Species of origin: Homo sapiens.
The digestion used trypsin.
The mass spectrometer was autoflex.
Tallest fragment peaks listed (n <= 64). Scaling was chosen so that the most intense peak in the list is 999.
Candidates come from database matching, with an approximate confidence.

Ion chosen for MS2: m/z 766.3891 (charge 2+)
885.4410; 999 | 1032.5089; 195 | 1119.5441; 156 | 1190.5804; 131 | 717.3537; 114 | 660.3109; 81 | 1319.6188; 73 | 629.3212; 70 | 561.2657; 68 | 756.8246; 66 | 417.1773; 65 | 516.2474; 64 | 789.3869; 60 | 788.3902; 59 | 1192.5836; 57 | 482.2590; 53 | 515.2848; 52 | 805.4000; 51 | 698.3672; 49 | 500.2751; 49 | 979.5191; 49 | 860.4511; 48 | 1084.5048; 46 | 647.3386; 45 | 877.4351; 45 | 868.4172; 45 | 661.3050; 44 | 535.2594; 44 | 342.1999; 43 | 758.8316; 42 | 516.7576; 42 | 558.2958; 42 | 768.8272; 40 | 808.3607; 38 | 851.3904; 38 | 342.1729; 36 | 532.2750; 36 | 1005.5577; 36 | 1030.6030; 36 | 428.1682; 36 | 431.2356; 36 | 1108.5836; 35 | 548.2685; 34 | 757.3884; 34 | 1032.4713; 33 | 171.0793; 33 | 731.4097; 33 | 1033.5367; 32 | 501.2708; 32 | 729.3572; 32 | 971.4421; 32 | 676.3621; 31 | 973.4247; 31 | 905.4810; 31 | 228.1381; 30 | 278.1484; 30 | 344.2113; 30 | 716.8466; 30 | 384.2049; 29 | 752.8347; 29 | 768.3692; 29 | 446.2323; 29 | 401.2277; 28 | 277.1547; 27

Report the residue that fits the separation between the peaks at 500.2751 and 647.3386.
The spacing of 147.0635 matches phenylalanine (F), whose residue mass is 147.0684.

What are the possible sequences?
VIEASFPAGVDSSPR
Estimated confidence: very strong

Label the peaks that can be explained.
885.4410 [y9+] | 1032.5089 [y10+] | 1119.5441 [y11+] | 1190.5804 [y12+] | 717.3537 [y7+] | 660.3109 [y13++] | 1319.6188 [y13+] | 629.3212 [b6-H2O+] | 561.2657 [y5+] | 789.3869 [y8+ 13C] | 788.3902 [y8+] | 482.2590 [b5-H2O+] | 500.2751 [b5+] | 647.3386 [b6+] | 868.4172 [y9-NH3+] | 342.1999 [b3+] | 516.7576 [y10++] | 342.1729 [y3-NH3+] | 757.3884 [p-H2O++] | 716.8466 [y14++] | 446.2323 [y4+]

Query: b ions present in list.
b3, b5 and b6.

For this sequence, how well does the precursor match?
Theory gives m/z 766.3912; the error is then -2.7 ppm.

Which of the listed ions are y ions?
y4, y5, y7, y8, y9, y10, y11, y12, y13 and y14.